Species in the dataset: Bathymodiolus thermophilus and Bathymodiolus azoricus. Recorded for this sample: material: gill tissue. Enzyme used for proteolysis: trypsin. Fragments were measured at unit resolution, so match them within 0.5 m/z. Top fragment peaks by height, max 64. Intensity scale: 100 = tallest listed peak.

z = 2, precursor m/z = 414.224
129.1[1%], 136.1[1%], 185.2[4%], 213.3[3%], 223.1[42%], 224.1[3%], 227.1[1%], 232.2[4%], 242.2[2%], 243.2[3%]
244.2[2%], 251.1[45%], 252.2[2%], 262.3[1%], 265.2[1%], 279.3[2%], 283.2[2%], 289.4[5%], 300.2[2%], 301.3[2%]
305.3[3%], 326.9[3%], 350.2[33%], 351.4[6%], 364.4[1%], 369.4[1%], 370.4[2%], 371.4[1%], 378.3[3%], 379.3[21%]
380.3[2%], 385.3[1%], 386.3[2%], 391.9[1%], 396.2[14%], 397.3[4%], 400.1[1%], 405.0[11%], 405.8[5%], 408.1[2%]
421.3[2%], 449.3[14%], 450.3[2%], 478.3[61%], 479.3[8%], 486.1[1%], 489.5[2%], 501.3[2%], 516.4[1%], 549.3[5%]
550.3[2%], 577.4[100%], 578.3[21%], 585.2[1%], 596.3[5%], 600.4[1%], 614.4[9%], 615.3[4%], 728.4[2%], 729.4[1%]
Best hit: SYVVFGR
Confidence: 99%
Formula: C39H58N10O10; Bonds covered: 4 of 6; Stretches of unproven order: S1-Y2, G6-R7
Matched peaks:
232.2 y2
379.3 y3
478.3 y4
577.4 y5
289.4 y5(2+)
251.1 b2
350.2 b3
449.3 b4
596.3 b5
223.1 a2
405.0 precursor-18(2+)
351.4 b3 13C
380.3 y3 13C
450.3 b4 13C
479.3 y4 13C